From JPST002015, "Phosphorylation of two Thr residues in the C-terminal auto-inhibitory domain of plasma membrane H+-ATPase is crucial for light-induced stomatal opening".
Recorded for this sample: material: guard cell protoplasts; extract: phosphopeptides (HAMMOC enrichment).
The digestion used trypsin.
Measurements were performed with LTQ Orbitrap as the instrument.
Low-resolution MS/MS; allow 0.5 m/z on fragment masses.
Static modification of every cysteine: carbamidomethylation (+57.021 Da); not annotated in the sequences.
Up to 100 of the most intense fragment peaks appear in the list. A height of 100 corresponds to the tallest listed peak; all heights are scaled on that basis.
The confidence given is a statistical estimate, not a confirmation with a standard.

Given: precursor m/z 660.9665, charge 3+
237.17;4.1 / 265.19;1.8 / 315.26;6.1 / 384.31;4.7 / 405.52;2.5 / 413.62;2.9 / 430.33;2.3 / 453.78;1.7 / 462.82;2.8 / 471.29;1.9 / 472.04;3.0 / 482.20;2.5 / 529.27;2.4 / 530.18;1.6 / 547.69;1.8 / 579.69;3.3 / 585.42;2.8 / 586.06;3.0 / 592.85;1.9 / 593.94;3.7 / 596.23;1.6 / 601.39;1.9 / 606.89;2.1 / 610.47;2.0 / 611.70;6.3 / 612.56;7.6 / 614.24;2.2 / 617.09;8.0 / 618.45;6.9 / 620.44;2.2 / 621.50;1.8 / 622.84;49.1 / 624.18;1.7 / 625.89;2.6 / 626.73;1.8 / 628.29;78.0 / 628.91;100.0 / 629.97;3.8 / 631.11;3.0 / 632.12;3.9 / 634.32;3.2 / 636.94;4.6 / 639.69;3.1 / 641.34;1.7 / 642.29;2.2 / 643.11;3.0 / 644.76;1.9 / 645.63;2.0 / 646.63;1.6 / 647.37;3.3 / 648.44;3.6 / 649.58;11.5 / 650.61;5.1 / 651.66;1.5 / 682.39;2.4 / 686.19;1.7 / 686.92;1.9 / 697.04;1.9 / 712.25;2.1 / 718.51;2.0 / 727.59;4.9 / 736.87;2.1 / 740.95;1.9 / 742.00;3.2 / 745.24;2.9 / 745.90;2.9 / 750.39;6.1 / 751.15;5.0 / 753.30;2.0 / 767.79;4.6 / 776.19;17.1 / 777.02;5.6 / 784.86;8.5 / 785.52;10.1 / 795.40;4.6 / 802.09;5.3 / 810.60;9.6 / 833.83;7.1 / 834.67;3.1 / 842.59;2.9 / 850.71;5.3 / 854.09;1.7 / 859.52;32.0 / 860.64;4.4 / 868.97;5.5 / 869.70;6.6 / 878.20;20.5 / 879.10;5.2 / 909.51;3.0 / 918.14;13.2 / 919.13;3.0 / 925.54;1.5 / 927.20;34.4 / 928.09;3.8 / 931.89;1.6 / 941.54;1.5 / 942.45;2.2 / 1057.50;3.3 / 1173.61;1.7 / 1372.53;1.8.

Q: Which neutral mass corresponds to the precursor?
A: 1979.878 Da. Working: subtract the proton mass 1.00728 from the m/z, then multiply by 3.

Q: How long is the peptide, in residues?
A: 16 residues in total.

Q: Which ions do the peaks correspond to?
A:
ion	m/z
p-H3PO4^3+	628.29
y15^2+	927.20
y15-H3PO4^2+	878.20
y13^2+	776.19
b15^2+ or y15-H2O^2+	918.14
b13-H3PO4^2+ or y14-H3PO4^2+	784.86
b12^2+	750.39
b15-H3PO4^2+	868.97
y13-H3PO4^2+	727.59
y4-H3PO4	384.31
b8	1057.50
y4	482.20
b8^2+	529.27
b5	682.39
b3	430.33
b7	942.45
y9-H3PO4	941.54

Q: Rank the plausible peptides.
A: KWDHDLFDEANKS[Phospho]PAK
Chance of being right: 0.99

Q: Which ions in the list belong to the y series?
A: y4, y13 and y15.

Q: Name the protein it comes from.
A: At3g19650 (At3g19650, Q9LJN1), residues 271 to 286 (shared; other genes: 1).